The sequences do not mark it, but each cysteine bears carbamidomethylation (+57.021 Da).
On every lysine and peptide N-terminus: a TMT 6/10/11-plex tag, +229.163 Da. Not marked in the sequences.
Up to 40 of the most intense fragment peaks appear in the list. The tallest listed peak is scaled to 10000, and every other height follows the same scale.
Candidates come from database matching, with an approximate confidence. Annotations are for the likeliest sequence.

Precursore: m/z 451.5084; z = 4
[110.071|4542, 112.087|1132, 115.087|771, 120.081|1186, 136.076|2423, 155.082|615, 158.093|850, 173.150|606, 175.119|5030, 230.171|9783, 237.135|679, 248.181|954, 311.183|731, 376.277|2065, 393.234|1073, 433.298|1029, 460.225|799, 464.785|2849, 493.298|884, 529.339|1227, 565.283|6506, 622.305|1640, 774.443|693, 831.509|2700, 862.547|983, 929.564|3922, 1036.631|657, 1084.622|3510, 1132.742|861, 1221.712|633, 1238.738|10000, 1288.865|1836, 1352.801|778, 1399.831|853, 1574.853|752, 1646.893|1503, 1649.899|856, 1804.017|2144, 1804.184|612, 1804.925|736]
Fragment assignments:
* 175.12 = y1
* 831.51 = y5
* 464.79 = y6^2
* 1238.74 = y9
* 393.23 = b1
* 565.28 = b3
* 622.31 = b4
* 158.09 = y1-NH3
* 1221.71 = y9-NH3
* 155.08 = int(GP)
* 311.18 = int(GPR)
* 112.09 = imm(R-NH3)
* 136.08 = imm(Y)
* 230.17 = tag ion
Sequences that fit:
1. YGDGPRPPKMAR	0.99
Modified residues: only the fixed ones
Elemental formula: C74[13C]8H133N21[15N]2O20S
Calculated monoisotopic mass: 1802.0027 Da
Bond coverage: 6 of 11
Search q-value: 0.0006
Protein match: ATP-dependent RNA helicase A (DHX9, Q08211)
Protein positions: 1155-1166

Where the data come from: The sample was obtained from Homo sapiens. Experimental condition: strain: iPSC line with NKX2-1 GFP and SFTPC tdTomato reporters; material: iPSC-derived alveolar epithelial type 2 cells; genotype: doxycycline-inducible KRAS G12D in AAVS1; extract: whole proteome; tmt mix: doxycycline vs vehicle. Cleavage enzyme: trypsin. Acquisition instrument: Q Exactive HF-X. Note that fragments of known charge are reported as if singly charged.